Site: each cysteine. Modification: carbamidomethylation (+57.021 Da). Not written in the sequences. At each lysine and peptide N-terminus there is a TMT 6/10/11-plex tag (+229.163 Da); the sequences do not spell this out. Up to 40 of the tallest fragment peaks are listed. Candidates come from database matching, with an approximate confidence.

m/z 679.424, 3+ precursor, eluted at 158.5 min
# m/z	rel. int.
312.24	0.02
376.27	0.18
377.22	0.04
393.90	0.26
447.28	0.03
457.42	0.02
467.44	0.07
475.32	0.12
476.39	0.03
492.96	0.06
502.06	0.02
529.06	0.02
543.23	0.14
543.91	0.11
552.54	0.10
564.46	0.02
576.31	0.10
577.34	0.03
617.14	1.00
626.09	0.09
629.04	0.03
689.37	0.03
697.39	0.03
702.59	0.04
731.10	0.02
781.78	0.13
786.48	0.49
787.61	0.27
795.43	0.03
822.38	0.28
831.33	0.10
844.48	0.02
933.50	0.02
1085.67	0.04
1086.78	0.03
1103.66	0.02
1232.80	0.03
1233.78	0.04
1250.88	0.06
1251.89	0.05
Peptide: QILLFSATFPITVK
Confidence in the match: confident, 99%
Next best: none found
PTMs: only the fixed ones; Elemental formula: C93[13C]8H164N18[15N]2O23; Explained intensity: 90%; Backbone bonds with an ion: 9 of 13; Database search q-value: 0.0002; Observed mass: 2035.250 Da
Fragment assignments: y1 (376.27); y1 isotope (377.22); y5^2 (393.90); y2-18 (457.42); y6^2 (467.44); y2 (475.32); y2 isotope (476.39); b7-18^2 (492.96); b7^2 (502.06); b8-18^2 (543.23); b8^2 (552.54); y3 (576.31); y3 isotope (577.34); b9-18^2 (617.14); b9^2 (626.09); y4 (689.37); b4 (697.39); b11^2 (731.10); b12^2 (781.78); y5 (786.48); y5 isotope (787.61); b13-18^2 or b13-17^2 (822.38); b13^2 or y13-18^2 (831.33); b5 (844.48); y6 (933.50); b8-18 (1085.67); b8-18 isotope (1086.78); b8 (1103.66); b9-18 (1232.80); b9-17 (1233.78)

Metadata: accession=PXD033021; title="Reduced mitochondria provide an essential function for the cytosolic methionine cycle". The sample was sourced from Paratrimastix pyriformis. Sample conditions: material: cells; tmt channels: differential centrifugation subcellular fractions (LOPIT). Protease: trypsin. Acquisition details: instrument Orbitrap Fusion, fragmentation CID. Fragments were measured at unit resolution, so match them within 0.5 m/z.